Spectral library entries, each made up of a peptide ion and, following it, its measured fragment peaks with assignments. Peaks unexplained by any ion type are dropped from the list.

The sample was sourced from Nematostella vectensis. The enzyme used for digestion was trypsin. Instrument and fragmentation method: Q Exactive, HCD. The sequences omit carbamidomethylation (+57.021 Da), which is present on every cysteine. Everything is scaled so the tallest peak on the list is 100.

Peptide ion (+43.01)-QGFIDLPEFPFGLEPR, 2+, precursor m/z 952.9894
144.077 ... 11 (a1)
172.072 ... 39 (b1)
229.094 ... 42 (b2)
272.173 ... 40 (y2)
348.168 ... 9 (a3)
359.137 ... 12 (b3-NH3)
376.160 ... 51 (b3)
433.210 ... 23 (internal-GFID)
472.227 ... 7 (b4-NH3)
489.246 ... 12 (b4)
604.271 ... 6 (b5)
815.443 ... 20 (y7)
962.510 ... 7 (y8)
1188.612 ... 100 (y10)
1301.695 ... 11 (y11)
1529.819 ... 8 (y13)
Certainty: fairly high

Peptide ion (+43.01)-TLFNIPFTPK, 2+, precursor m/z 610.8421
86.097 ... 100 (immonium L/I)
87.056 ... 7 (immonium N)
120.081 ... 42 (immonium F)
129.103 ... 7 (y1-H2O)
145.061 ... 7 (b1)
147.113 ... 3 (y1)
226.156 ... 7 (y2-H2O)
240.135 ... 42 (b2-H2O)
244.166 ... 26 (y2)
245.128 ... 3 (internal-PF)
249.124 ... 10 (internal-FT)
258.147 ... 13 (b2)
262.120 ... 15 (internal-FN)
345.214 ... 8 (y3)
346.178 ... 11 (internal-PFT)
375.202 ... 10 (internal-LFN)
405.213 ... 9 (b3)
589.335 ... 44 (y5)
702.415 ... 8 (y6)
816.466 ... 19 (y7)
963.531 ... 18 (y8)
Certainty: fairly high

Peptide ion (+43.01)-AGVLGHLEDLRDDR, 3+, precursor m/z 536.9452
115.051 ... 24 (b1)
172.072 ... 23 (b2)
175.120 ... 43 (y1)
243.148 ... 29 (a3)
271.141 ... 32 (b3)
290.147 ... 45 (y2)
337.684 ... 100 (y5^2)
516.262 ... 12 (y8^2)
584.792 ... 14 (y9^2)
613.302 ... 54 (y10^2)
669.844 ... 61 (y11^2)
747.894 ... 11 (y13^2)
Certainty: fairly high

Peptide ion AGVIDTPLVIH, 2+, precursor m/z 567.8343
86.097 ... 100 (immonium L/I)
110.072 ... 8 (immonium H)
129.066 ... 6 (b2)
156.077 ... 38 (y1)
185.165 ... 13 (internal-VI-CO)
200.140 ... 10 (a3)
201.124 ... 9 (internal-ID-CO)
211.144 ... 8 (internal-PL)
213.160 ... 5 (internal-VI)
228.135 ... 67 (b3)
229.119 ... 12 (internal-ID)
269.161 ... 34 (y2)
310.213 ... 16 (internal-PLV)
368.230 ... 9 (y3)
423.296 ... 6 (internal-PLVI)
427.221 ... 10 (internal-IDTP)
578.367 ... 28 (y5)
679.418 ... 18 (y6)
776.435 ... 10 (y7-H2O)
794.443 ... 32 (y7)
907.528 ... 16 (y8)
Certainty: high